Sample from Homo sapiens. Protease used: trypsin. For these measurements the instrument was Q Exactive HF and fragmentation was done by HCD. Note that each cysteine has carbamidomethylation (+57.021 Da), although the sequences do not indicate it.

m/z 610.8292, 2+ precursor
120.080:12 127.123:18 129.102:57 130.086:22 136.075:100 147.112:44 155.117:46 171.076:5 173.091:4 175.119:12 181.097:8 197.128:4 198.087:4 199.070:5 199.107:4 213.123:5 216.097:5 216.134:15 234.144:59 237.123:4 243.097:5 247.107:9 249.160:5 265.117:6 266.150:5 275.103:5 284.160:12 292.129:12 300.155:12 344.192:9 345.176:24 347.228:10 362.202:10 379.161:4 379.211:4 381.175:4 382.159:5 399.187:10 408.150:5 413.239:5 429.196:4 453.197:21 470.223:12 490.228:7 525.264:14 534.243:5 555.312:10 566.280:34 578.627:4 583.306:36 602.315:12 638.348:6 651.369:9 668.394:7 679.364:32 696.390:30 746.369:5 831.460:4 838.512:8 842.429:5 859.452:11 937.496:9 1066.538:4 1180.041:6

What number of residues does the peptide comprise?
10 residues.

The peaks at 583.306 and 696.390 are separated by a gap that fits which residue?
Gap 113.084: leucine or isoleucine (L/I), residue mass 113.084.

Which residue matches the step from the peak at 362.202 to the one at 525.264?
The residue matching the gap of 163.062 is tyrosine (Y), residue mass 163.063.

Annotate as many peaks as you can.
y1 147.112
y2 234.144
y3 362.202
y4 525.264
y5 638.348
y8 937.496
y9 1066.538
b1 155.117
b2 284.160
b3 399.187
b4 470.223
b5 583.306
b6 696.390
b7 859.452
y1-H2O 129.102
y1-NH3 130.086
y2-H2O 216.134
y3-H2O 344.192
y3-NH3 345.176
b2-H2O 266.150
b3-H2O 381.175
b3-NH3 382.159
b4-NH3 453.197
b5-NH3 566.280
b6-NH3 679.364
b7-NH3 842.429
a1 127.123
a5 555.312
a6 668.394
a7 831.460
parent-NH3²⁺ 602.315
internal-QS-H2O 198.087
internal-QS 216.097
internal-YQ 292.129
internal-DAL 300.155
internal-YQS 379.161
internal-DALL 413.239
internal-EDAL 429.196
Y immonium 136.075

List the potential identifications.
1) [Delta:H(2)C(2)]-KEDALLYQSK (90%)

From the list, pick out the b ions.
b1, b2, b3, b4, b5, b6 and b7.